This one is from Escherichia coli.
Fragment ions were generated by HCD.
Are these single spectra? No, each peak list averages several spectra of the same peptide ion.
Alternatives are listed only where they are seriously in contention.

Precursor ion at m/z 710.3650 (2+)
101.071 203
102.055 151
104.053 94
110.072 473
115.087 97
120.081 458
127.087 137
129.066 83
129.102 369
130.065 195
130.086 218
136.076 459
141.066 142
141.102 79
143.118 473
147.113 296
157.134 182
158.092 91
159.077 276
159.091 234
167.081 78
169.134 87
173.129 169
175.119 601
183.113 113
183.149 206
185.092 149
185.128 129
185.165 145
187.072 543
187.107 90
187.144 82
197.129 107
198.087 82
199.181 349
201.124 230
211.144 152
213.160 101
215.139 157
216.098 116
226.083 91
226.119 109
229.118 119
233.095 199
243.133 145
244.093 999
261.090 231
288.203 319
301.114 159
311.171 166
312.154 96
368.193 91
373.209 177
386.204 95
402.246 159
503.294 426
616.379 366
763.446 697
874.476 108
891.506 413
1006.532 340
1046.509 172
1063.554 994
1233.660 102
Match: GEGLGN[Deamidated]QFLTNIR
Estimated probability: 0.99
PTMs: deamidation on N6 | Chemical formula: C61H98N18O21 | Source protein: Ribosome-binding ATPase YchF (ychF, P0ABU2)
Peak annotations: immonium Q at 101.07, immonium E at 102.06, immonium F at 120.08, y1-NH3 at 158.09, a2 at 159.08, y1 at 175.12, b2 at 187.07, LT-CO internal at 187.14, LT-H2O internal at 197.13, LT internal at 215.14, a3 at 216.10, b3-H2O at 226.08, b3 at 244.09, y2 at 288.20, GN[Deamidated]Q internal at 301.11, y3 at 402.25, y4 at 503.29, y5 at 616.38, y6 at 763.45, y7-NH3 at 874.48, y7 at 891.51, y8 at 1006.53, y9 at 1063.55, y11 at 1233.66